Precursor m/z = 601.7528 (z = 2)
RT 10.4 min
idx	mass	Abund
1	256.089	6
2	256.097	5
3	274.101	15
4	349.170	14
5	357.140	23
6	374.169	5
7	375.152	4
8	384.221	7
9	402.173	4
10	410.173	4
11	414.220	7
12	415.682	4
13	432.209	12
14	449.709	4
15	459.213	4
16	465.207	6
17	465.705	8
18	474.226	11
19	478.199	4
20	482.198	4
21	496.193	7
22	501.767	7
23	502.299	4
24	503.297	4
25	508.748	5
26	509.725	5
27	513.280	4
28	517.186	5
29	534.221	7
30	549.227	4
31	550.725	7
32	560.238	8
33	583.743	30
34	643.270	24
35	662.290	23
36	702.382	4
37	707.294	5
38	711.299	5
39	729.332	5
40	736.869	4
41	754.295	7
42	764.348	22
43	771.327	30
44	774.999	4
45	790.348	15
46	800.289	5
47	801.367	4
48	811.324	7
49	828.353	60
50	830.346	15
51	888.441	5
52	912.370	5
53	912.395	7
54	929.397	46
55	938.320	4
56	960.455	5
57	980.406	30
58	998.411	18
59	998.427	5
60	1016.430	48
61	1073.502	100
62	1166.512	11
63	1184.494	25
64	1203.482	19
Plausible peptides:
1) DASTGQFM(+15.99)SDK [firm, 99%]
Modifications: oxidation on M8
Chemical formula: C48H75N13O21S
Calculated monoisotopic mass: 1201.4921 Da
Precursor mass error: -0.9 ppm
Measured neutral mass: 1201.491 Da
Annotation: 349.17 [y3], 643.27 [y5], 771.33 [y6], 828.35 [y7], 929.40 [y8], 465.21 [y8^2], 1016.43 [y9], 274.10 [b3], 375.15 [b4], 560.24 [b6], 707.29 [b7], 432.21 [y4-CH4SO], 478.20 [y4-H2O], 754.30 [y6-NH3], 811.32 [y7-NH3], 912.37 [y8-NH3], 998.43 [y9-H2O], 256.09 [b3-H2O], 357.14 [b4-H2O]

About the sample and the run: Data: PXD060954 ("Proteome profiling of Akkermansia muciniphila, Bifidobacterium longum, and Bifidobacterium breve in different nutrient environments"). The sample was obtained from Akkermansia muciniphila ATCC BAA-835. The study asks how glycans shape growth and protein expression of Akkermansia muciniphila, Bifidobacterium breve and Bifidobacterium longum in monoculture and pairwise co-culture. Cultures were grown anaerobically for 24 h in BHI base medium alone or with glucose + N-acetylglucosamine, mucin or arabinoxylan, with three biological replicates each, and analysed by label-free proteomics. Sample details: strain: ATCC BAA-835; treatment: monoculture; medium: BHI base medium; material: cell pellet; time: 24 h. enzyme=trypsin. Which instrument? timsTOF Pro.